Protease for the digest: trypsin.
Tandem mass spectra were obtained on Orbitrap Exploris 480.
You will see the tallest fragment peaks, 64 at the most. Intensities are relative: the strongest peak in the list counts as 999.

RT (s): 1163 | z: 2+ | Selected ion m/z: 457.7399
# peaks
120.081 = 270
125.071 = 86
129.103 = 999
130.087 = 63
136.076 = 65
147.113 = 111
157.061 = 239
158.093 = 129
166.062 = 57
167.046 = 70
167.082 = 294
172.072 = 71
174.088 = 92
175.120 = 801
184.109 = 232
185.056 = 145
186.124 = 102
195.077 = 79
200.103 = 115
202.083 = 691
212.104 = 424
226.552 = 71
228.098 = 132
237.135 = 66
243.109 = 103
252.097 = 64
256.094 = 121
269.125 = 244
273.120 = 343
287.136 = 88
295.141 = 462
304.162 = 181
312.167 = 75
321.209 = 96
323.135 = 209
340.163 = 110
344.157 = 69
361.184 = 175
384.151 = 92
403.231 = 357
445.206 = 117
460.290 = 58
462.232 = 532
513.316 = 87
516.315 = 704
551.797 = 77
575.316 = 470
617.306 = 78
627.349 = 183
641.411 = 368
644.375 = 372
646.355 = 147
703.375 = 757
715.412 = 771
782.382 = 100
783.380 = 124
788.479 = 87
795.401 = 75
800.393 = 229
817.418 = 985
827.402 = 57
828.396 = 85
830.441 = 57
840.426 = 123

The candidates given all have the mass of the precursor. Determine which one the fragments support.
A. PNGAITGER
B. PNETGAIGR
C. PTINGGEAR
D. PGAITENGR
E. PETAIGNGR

Candidate A. Matched b and y ions per candidate: 11 for A, 4 for B, 2 for C, 2 for D and 2 for E.

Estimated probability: 0.99
Interpreted peaks:
175.12,y_1
304.16,y_2
361.18,y_3
462.23,y_4
575.32,y_5
646.36,y_6
703.38,y_7
817.42,y_8
212.10,b_2
269.13,b_3
340.16,b_4
158.09,y_1-NH3
287.14,y_2-NH3
344.16,y_3-NH3
445.21,y_4-NH3
800.39,y_8-NH3
195.08,b_2-NH3
252.10,b_3-NH3
323.14,b_4-NH3
184.11,a_2
312.17,a_4
172.07,internal NG
243.11,internal NGA